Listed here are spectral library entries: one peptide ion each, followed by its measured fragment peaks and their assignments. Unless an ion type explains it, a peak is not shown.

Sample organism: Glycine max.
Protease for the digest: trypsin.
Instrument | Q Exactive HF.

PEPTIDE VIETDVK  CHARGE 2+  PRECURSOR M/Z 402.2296
72.082(660) [imm(V)]
84.045(31) [imm(E-H2O)]
84.081(91) [imm(K-NH3)]
86.097(999) [imm(L/I)]
88.040(23) [imm(D)]
102.056(37) [imm(E)]
129.102(137) [y1-H2O+]
130.086(59) [y1-NH3+]
147.113(180) [y1+]
185.165(458) [a2+]
213.160(77) [b2+]
215.139(115) [IE-CO internal]
217.082(12) [TD internal]
228.171(22) [y2-H2O+]
243.134(56) [IE internal]
246.181(220) [y2+]
328.113(69) [ETD-H2O internal]
346.124(70) [ETD internal]
361.207(33) [y3+]
445.195(11) [ETDV internal]
459.207(26) [IETD internal]
462.256(74) [y4+]
573.287(31) [y5-H2O+]
591.298(131) [y5+]
704.376(28) [y6+]
ID confidence: very high

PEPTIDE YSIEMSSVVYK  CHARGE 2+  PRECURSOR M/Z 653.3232
129.102(219) [y1-H2O+]
130.086(79) [y1-NH3+]
136.076(999) [imm(Y)]
147.113(176) [y1+]
173.129(182) [SI-CO internal]
201.123(115) [SI internal]
215.139(122) [IE-CO internal]
223.108(298) [a2+]
233.093(103) [b2-H2O+]
243.134(105) [IE internal]
251.102(254) [b2+]
310.176(196) [y2+]
330.165(50) [SIE internal]
346.177(106) [b3-H2O+]
373.208(56) [SSVV internal]
409.244(148) [y3+]
682.378(115) [y6+]
813.415(205) [y7+]
924.449(47) [y8-H2O+]
942.460(216) [y8+]
1055.543(83) [y9+]
1142.579(70) [y10+]
ID confidence: very high

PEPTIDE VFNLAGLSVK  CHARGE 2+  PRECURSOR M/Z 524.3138
84.081(77) [imm(K-NH3)]
86.097(361) [imm(L/I)]
87.056(64) [imm(N)]
120.081(999) [imm(F)]
129.066(48) [AG internal]
129.102(78) [y1-H2O+]
130.086(47) [y1-NH3+]
147.113(100) [y1+]
200.139(60) [NL-CO internal]
219.149(410) [a2+]
228.134(45) [NL internal]
246.181(45) [y2+]
247.144(131) [b2+]
262.118(82) [FN internal]
333.213(87) [y3+]
356.192(38) [NLAG internal]
361.187(71) [b3+]
486.292(161) [y5-NH3+]
503.318(110) [y5+]
574.356(150) [y6+]
687.441(61) [y7+]
801.483(147) [y8+]
ID confidence: very high

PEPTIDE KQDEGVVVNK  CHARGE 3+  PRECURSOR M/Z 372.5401
84.045(142) [imm(E-H2O)]
84.081(999) [imm(K-NH3)]
101.072(85) [imm(Q)]
102.055(123) [imm(E)]
129.102(925) [y1-H2O+]
130.086(194) [y1-NH3+]
147.113(412) [y1+]
171.149(315) [VV-CO internal]
199.144(192) [VV internal]
214.119(91) [VN internal]
230.150(83) [y4++]
240.133(103) [b2-NH3+]
243.145(90) [y2-H2O+]
244.128(287) [y2-NH3+]
257.160(68) [b2+]
261.155(991) [y2+]
302.098(74) [DEG internal]
313.186(67) [VVN internal]
360.224(616) [y3+]
459.292(524) [y4+]
540.240(124) [b5-H2O+]
541.230(78) [b5-NH3+]
558.251(330) [b5+]
657.319(142) [b6+]
ID confidence: very high

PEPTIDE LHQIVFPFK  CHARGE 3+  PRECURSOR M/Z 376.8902
84.081(98) [imm(K-NH3)]
86.097(206) [imm(L/I)]
110.072(61) [imm(H)]
120.081(999) [imm(F)]
129.102(126) [y1-H2O+]
130.086(75) [y1-NH3+]
147.113(203) [y1+]
196.120(44) [y3++]
214.155(20) [QI-CO internal]
217.133(314) [FP-CO internal]
223.156(30) [a2+]
242.149(24) [QI internal]
245.128(199) [FP internal]
251.150(372) [b2+]
266.124(53) [HQ internal]
276.170(30) [y2-H2O+]
294.181(221) [y2+]
351.213(22) [a3+]
361.198(37) [b3-H2O+]
362.178(29) [b3-NH3+]
373.223(17) [y3-H2O+]
379.208(528) [b3+]
391.234(333) [y3+]
464.298(34) [a4+]
478.277(25) [HQIV internal]
492.293(227) [b4+]
520.292(26) [y4-H2O+]
538.303(128) [y4+]
591.363(49) [b5+]
ID confidence: high
Runners-up: LHQLVFPFK - very low